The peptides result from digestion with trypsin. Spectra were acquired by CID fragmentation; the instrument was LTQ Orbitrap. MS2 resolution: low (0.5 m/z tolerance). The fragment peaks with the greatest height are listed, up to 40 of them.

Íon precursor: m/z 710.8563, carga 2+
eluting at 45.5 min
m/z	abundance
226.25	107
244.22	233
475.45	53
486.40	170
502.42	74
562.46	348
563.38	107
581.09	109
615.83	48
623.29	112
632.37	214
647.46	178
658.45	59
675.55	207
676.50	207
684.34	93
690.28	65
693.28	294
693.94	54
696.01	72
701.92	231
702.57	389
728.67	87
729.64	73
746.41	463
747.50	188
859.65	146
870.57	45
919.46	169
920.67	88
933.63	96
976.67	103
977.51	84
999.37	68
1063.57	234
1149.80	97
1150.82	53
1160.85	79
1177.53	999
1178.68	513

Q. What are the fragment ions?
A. y2 = 244.22, y5 = 502.42, y7 = 746.41, y8 = 859.65, b5 = 562.46, b6 = 675.55, b8 = 919.46, b9 = 976.67, b10 = 1063.57, b11 = 1177.53, y2-H2O = 226.25, a6 = 647.46, precursor-H2O(2+) = 701.92, b5+i = 563.38, y7+i = 747.50, b11+i = 1178.68

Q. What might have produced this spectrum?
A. {"SASC[+57.0215]RIPFGSNPK": "99%"}

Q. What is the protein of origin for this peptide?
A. Glutamine synthetase (glnA, P09826, Rhizobium leguminosarum), residues 341 to 353.

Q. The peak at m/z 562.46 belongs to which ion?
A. At m/z 562.46: b5, corresponding to the first 5 residues (SASCR), charge 1+.

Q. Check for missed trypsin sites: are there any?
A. The sequence shows 1: after R5.

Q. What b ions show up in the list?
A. b5, b6, b8, b9, b10 and b11.